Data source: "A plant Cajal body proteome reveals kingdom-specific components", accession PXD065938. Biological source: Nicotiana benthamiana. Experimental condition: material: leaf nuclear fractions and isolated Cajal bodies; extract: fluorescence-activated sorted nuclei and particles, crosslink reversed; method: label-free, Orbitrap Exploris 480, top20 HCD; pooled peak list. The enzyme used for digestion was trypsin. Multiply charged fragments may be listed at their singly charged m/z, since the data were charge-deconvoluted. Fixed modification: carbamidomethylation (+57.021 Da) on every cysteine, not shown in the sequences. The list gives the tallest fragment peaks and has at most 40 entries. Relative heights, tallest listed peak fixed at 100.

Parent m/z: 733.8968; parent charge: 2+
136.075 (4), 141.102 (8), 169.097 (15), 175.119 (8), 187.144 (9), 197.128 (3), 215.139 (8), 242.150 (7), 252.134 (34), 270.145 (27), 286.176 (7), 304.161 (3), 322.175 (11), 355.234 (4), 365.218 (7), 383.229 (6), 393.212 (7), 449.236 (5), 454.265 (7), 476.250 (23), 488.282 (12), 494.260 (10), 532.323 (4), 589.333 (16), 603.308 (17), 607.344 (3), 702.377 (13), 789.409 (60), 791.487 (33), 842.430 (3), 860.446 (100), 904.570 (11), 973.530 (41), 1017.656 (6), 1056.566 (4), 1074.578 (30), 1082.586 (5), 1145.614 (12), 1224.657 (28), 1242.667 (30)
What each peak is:
ion	m/z
y1 +R	175.119
y2 +E	304.161
y4 +AL	488.282
y5 +D	603.308
y6 +V	702.377
y7 +S	789.409
y8 +A	860.446
y9 +L	973.530
y10 +T	1074.578
y11 +A	1145.614
y12 +P	1242.667
b3 +(-17.03)-QIP	322.175
b4 +A	393.212
b5 +T	494.260
b6 +L	607.344
y8-H2O	842.430
y10-H2O	1056.566
y12-H2O	1224.657
b5-H2O	476.250
b6-H2O	589.333
a2	197.128
a4	365.218
internal-PA-CO	141.102
internal-PA	169.097
internal-TL-CO	187.144
internal-TL	215.139
internal-PAT-H2O	252.134
internal-PAT	270.145
internal-ATL	286.176
internal-IPAT	383.229
internal-PATLA	454.265
Matches:
  (-17.03)-QIPATLASVDALER [confident, 99%]
Precursor mass error: +0.9 ppm
Bond coverage: 11 of 13
Measured neutral mass: 1465.779 Da